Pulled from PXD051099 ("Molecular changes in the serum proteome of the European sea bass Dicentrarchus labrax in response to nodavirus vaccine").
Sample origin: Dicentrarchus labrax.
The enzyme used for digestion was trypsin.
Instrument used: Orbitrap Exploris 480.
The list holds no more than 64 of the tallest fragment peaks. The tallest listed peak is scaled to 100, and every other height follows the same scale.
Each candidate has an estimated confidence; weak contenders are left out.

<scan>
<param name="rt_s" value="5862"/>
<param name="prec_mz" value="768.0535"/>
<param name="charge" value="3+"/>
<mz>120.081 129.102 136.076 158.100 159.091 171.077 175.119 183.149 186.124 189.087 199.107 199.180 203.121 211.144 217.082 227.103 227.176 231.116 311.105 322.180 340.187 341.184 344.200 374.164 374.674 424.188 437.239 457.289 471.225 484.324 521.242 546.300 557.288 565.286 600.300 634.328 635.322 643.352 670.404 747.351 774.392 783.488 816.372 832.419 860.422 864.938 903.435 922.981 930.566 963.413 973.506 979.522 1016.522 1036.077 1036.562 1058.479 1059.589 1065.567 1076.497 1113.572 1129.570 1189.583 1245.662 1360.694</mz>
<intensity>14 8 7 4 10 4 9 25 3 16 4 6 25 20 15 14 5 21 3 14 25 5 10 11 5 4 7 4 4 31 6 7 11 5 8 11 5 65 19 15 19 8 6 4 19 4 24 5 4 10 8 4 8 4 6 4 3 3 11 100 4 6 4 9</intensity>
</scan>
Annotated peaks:
136.076	immonium Y
175.119	y1
183.149	int(PI-CO)
189.087	a2
199.107	int(EP-CO)
199.180	int(LI-CO)
211.144	int(PI)
217.082	b2
227.103	int(EP)
227.176	int(LI)
311.105	int(YM[Oxidation])
322.180	y6^2
340.187	int(EPI)
424.188	int(IYM[Oxidation])
437.239	int(PEPI)
471.225	int(PLEM)
521.242	int(PIYM[Oxidation])
546.300	y5
557.288	y10^2
600.300	int(PEPIY)
634.328	int(PIYM[Oxidation]L)
643.352	y6
774.392	y7
816.372	b7
903.435	y8
963.413	b8
1016.522	y9
1058.479	b9-H2O
1076.497	b9
1113.572	y10
1189.583	b10
Leading candidate: SEPEPIYM[Oxidation]LIPLEMPSANVR [99%]
Modified residues: oxidation on M8
Chemical formula: C102H164N24O32S2
Calculated monoisotopic mass: 2301.1385 Da
Precursor error: +0.1 ppm
Explained intensity: 62%
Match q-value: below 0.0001
From protein: Complement component C9 (A0A8C4F532)
Location: 523-542
Species: Dicentrarchus labrax
Precursor neutral mass: 2301.139 Da
Residues whose order the peaks leave open: S1-E2, P3-Y7, S16-V19
Probable second peptide in the scan: MVILVQEKDGEEFLWPVLR [z=3] - b2 231.116, b3 344.200, y4 484.324, y5 670.404, y6 783.488, y10 1245.662, y11 1360.694